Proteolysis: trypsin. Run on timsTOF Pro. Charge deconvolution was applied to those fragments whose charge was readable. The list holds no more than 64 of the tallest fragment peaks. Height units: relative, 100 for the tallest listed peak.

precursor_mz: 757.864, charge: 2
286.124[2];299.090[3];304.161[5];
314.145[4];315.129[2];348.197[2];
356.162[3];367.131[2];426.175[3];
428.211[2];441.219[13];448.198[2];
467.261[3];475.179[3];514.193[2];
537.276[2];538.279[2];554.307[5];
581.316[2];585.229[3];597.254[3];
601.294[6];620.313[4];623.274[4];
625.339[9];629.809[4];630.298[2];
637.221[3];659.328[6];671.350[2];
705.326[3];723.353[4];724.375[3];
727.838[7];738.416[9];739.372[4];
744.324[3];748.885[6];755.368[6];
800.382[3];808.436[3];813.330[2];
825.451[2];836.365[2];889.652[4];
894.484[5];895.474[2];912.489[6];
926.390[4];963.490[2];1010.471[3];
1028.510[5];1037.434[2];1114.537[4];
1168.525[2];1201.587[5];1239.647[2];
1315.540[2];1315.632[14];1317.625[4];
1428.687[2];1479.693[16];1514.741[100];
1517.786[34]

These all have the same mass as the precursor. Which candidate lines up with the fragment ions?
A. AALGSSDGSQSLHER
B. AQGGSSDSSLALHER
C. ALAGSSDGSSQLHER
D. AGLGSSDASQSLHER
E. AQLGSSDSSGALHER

AQGGSSDSSLALHER, option B.

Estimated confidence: 0.99
Fragment matches:
304.161: y2
314.145: b4
441.219: y3
537.276: y4-NH3
554.307: y4
585.229: b7-H2O
601.294: y11^2
625.339: y5
629.809: y12^2
738.416: y6
808.436: y7-NH3
825.451: y7
894.484: y8-H2O
895.474: y8-NH3
912.489: y8
1010.471: y9-NH3
1114.537: y10
1201.587: y11
1315.632: y13